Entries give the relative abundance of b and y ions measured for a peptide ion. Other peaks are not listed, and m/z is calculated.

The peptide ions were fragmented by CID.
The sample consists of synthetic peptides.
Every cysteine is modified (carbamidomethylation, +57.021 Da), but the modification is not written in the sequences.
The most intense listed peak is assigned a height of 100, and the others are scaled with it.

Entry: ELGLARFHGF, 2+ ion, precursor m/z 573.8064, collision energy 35
    166.086 | 2.0 y1
    223.108 | 7.0 y2
    243.134 | 6.0 b2
    300.155 | 10.0 b3
    332.172 | 2.0 y5 2+
    360.167 | 14.0 y3
    367.690 | 9.0 y6 2+
    394.227 | 1.0 b7 2+
    413.239 | 6.0 b4
    424.232 | 9.0 y7 2+
    452.743 | 54.0 y8 2+
    462.756 | 70.0 b8 2+
    484.277 | 12.0 b5
    491.267 | 100.0 b9 2+
    507.235 | 21.0 y4
    509.285 | 43.0 y9 2+
    640.378 | 10.0 b6
    663.336 | 16.0 y5
    734.373 | 49.0 y6
    787.446 | 20.0 b7
    847.457 | 7.0 y7
    904.479 | 47.0 y8
    924.505 | 16.0 b8

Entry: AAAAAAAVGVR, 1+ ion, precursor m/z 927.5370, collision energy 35
    274.187 | 1.0 y2
    285.156 | 16.0 b4
    331.209 | 7.0 y3
    356.193 | 52.0 b5
    427.230 | 100.0 b6
    430.277 | 16.0 y4
    498.267 | 94.0 b7
    501.314 | 13.0 y5
    572.352 | 11.0 y6
    597.336 | 26.0 b8
    643.389 | 15.0 y7
    654.357 | 30.0 b9
    714.426 | 10.0 y8
    753.425 | 9.0 b10
    785.463 | 14.0 y9
    856.500 | 4.0 y10

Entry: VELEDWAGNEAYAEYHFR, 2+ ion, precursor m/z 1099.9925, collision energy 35
    322.187 | 3.0 y2
    342.202 | 3.0 b3
    459.246 | 16.0 y3
    471.245 | 2.0 b4
    586.272 | 9.0 b5
    593.270 | 2.0 y9 2+
    622.310 | 45.0 y4
    650.291 | 2.0 y10 2+
    678.802 | 3.0 y11 2+
    714.321 | 8.0 y12 2+
    751.352 | 37.0 y5
    772.351 | 10.0 b6
    807.360 | 27.0 y13 2+
    822.389 | 60.0 y6
    843.388 | 16.0 b7
    864.874 | 18.0 y14 2+
    900.410 | 7.0 b8
    929.395 | 9.0 y15 2+
    939.402 | 2.0 b16 2+
    985.453 | 75.0 y7
    1012.937 | 5.0 b17 2+
    1014.453 | 10.0 b9
    1050.458 | 8.0 y17 2+
    1056.490 | 67.0 y8
    1143.495 | 15.0 b10
    1185.532 | 22.0 y9
    1214.532 | 8.0 b11
    1299.575 | 18.0 y10
    1356.597 | 100.0 y11
    1377.596 | 10.0 b12
    1427.634 | 63.0 y12
    1448.633 | 4.0 b13
    1577.675 | 7.0 b14
    1613.713 | 30.0 y13
    1728.740 | 10.0 y14
    1740.739 | 5.0 b15
    1857.783 | 3.0 y15
    1877.798 | 10.0 b16
    1970.867 | 1.0 y16

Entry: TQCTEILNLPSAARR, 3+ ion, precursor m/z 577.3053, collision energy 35
    230.114 | 8.0 b2
    390.144 | 2.0 b3
    442.757 | 2.0 y8 2+
    499.299 | 4.0 y9 2+
    555.841 | 6.0 y10 2+
    620.234 | 6.0 b5
    670.886 | 19.0 y12 2+
    750.901 | 100.0 y13 2+

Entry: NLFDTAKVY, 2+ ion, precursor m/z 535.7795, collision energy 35
    182.081 | 34.0 y1
    228.134 | 28.0 b2
    281.150 | 22.0 y2
    375.203 | 28.0 b3
    395.708 | 4.0 b7 2+
    409.245 | 9.0 y3
    422.216 | 3.0 y7 2+
    445.243 | 9.0 b8 2+
    478.758 | 4.0 y8 2+
    480.282 | 8.0 y4
    490.230 | 10.0 b4
    581.329 | 11.0 y5
    591.277 | 5.0 b5
    662.314 | 14.0 b6
    696.356 | 47.0 y6
    790.409 | 33.0 b7
    843.425 | 100.0 y7
    889.478 | 92.0 b8